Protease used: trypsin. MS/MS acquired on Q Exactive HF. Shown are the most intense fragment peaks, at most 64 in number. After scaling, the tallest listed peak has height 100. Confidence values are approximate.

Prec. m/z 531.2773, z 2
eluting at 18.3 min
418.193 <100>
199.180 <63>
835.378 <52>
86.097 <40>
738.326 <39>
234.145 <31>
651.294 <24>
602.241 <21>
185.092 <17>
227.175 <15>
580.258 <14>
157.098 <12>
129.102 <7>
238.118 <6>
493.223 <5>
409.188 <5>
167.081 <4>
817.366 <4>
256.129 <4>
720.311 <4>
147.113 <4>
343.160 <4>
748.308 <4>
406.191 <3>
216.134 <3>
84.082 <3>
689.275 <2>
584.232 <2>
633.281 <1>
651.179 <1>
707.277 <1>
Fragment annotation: 147.113: y1 +K, 234.145: y2 +S, 406.191: y4 +GD, 493.223: y5 +S, 580.258: y6 +S, 651.294: y7 +A, 738.326: y8 +S, 835.378: y9 +P, 418.193: y9(2+), 227.175: b2 +LI, 129.102: y1-18, 216.134: y2-18, 633.281: y7-18, 720.311: y8-18, 817.366: y9-18, 409.188: y9-18(2+), 199.180: a2, 157.098: PS-28 internal, 167.081: PS-18 internal, 185.092: PS internal, 238.118: PSA-18 internal, 256.129: PSA internal, 343.160: PSAS internal, 84.082: immonium K-17, 86.097: immonium L/I
Best candidate: LIPSASSGDSK 0.99
Chemical formula: C44H76N12O18 | Monoisotopic mass: 1060.5401 Da | Bond coverage: 8 of 10 | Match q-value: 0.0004 | Residues the ladder does not order: G8-D9